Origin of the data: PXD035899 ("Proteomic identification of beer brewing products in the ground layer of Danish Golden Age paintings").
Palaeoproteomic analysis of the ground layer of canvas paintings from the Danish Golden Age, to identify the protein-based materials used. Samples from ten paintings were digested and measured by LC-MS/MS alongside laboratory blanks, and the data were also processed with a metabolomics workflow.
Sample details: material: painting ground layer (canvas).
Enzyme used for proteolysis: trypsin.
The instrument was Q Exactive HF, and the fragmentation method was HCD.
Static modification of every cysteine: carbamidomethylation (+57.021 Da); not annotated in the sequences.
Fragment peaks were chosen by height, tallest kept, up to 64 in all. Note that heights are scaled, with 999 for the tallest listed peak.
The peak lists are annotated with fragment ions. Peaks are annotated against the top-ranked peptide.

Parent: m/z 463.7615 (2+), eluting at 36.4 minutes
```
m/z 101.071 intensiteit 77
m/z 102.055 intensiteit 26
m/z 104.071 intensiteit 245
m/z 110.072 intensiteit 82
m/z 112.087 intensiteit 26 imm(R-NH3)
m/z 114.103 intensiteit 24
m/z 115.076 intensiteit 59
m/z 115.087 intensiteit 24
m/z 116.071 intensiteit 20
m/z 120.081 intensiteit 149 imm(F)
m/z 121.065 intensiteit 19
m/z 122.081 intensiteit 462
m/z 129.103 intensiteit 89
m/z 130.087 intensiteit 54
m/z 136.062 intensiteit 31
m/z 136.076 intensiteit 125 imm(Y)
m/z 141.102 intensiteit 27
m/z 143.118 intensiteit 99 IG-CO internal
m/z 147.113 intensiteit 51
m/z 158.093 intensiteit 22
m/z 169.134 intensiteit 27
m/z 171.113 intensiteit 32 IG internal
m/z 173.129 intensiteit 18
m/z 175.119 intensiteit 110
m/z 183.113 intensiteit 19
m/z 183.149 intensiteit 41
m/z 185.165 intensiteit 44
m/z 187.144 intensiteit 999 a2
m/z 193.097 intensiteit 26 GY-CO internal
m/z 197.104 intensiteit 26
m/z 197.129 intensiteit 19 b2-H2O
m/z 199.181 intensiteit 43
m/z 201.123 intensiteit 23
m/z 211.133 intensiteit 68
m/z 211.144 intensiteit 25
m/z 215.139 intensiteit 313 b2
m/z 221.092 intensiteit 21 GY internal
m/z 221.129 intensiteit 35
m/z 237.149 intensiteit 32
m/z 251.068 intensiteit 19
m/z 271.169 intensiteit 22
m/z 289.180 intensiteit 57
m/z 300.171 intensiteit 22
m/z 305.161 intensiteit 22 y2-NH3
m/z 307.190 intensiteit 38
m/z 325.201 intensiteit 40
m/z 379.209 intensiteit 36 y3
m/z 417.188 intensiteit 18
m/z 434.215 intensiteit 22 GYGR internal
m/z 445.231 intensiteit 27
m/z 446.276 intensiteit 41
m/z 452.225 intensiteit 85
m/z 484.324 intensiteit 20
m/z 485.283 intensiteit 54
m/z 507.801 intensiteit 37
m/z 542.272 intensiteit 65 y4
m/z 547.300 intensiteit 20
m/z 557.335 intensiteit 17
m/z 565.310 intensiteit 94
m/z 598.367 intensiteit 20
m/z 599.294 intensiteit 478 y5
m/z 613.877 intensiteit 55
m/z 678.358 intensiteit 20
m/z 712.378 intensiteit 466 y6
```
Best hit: TLIGYGRF (prob. 0.95)
Modifications: none; Formula: C44H67N11O11; Calculated mass: 925.5022 Da; Precursor mass error: +6.8 ppm; Share of listed intensity explained: 53%; Bonds covered: 4 of 7; Observed mass: 925.508 Da; Termini: one end was not made by the enzyme; Residues the ladder does not order: T1-L2, G6-F8